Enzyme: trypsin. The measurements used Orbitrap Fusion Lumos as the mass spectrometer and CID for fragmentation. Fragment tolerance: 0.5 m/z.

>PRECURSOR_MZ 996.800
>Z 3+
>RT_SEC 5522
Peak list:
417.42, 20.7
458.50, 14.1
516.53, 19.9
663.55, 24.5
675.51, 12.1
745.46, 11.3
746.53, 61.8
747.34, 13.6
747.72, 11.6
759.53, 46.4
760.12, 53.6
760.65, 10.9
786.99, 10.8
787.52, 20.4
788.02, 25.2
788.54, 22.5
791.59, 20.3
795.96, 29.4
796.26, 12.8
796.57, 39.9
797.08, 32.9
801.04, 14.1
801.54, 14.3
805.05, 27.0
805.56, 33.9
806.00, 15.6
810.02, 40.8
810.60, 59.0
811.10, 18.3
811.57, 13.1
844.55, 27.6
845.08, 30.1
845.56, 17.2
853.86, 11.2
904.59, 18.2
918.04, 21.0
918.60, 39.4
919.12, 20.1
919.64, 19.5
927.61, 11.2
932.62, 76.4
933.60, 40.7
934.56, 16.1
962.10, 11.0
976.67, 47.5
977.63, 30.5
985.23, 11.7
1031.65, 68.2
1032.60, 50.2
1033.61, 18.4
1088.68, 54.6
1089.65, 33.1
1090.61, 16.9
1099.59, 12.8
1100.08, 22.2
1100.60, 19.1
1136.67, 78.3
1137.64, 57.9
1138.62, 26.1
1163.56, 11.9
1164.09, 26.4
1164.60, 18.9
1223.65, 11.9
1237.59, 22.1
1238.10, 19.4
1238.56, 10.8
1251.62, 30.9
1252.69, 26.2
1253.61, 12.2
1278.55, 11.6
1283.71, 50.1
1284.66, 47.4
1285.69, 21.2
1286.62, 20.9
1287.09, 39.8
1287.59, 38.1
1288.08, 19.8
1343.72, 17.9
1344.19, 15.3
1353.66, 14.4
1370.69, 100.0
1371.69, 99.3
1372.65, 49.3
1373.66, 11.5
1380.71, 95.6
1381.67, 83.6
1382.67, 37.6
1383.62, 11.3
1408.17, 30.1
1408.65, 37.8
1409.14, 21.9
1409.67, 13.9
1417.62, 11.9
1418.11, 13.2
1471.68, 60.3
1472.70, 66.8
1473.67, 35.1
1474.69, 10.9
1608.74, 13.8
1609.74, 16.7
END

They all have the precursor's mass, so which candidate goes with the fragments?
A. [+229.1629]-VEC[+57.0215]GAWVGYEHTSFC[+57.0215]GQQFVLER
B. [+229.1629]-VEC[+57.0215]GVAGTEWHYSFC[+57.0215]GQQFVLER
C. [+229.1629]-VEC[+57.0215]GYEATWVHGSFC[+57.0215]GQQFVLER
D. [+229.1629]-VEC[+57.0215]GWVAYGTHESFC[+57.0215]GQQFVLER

Answer: A
Compare the matched b and y ions: 26 for A, 17 for B, 16 for C and 19 for D.

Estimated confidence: 99%
Assigned peaks:
ion	m/z
y3 +LER	417.42
y5 +FV	663.55
y6 +Q	791.59
y7 +Q	919.64
y8 +G	976.67
y9 +C[+57.0215]	1136.67
y10 +F	1283.71
y11 +S	1370.69
y12 +T	1471.68
y13 +H	1608.74
y13 2+	805.05
b2 +[+229.1629]-VE	458.50
b4 +C[+57.0215]G	675.51
b5 +A	746.53
b6 +W	932.62
b7 +V	1031.65
b8 +G	1088.68
b9 +Y	1251.62
b10 +E	1380.71
b11 2+ +H	759.53
b12 2+ +T	810.02
b17 2+	1099.59
b18 2+ +Q	1163.56
b12-H2O 2+	801.04
b14-H2O 2+	918.04
a6	904.59
y4 or b7 2+	516.53
b13-H2O 2+ or y21 3+	844.55
b5 iso1	747.34
b6 iso1	933.60
y8 iso1	977.63
b7 iso1	1032.60
b8 iso1	1089.65
y9 iso1	1137.64
b9 iso1	1252.69
y10 iso1	1284.66
y11 iso1	1371.69
b10 iso1	1381.67
y12 iso1	1472.70
y13 iso1	1609.74